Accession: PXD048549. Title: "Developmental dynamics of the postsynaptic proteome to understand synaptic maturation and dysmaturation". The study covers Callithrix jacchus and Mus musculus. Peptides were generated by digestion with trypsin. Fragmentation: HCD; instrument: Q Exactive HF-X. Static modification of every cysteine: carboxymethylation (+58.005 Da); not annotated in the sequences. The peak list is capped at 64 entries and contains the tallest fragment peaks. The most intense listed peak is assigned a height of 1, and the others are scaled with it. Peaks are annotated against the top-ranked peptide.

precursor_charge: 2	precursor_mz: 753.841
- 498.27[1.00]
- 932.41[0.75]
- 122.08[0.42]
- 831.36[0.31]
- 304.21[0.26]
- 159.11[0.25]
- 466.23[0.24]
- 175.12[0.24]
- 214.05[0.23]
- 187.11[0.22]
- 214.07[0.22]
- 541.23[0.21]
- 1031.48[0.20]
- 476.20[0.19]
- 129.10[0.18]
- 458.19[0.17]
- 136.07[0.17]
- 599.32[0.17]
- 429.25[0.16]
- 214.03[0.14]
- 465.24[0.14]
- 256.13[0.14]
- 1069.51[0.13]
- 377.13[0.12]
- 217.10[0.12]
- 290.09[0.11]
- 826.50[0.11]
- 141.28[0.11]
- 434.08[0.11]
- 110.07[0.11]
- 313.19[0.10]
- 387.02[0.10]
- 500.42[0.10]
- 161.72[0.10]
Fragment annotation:
175.12 → y1
498.27 → y4
599.32 → y5
831.36 → y7
932.41 → y8
1031.48 → y9
187.11 → b2
476.20 → b5
256.13 → b3-18
458.19 → b5-18
159.11 → a2
377.13 → int. SSSD
Best match: VSSSDVTCATPPER, probability 0.99
Modifications: only the fixed ones
Elemental formula: C60H99N17O26S
Intensity explained: 51%
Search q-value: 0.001
Measured neutral mass: 1505.667 Da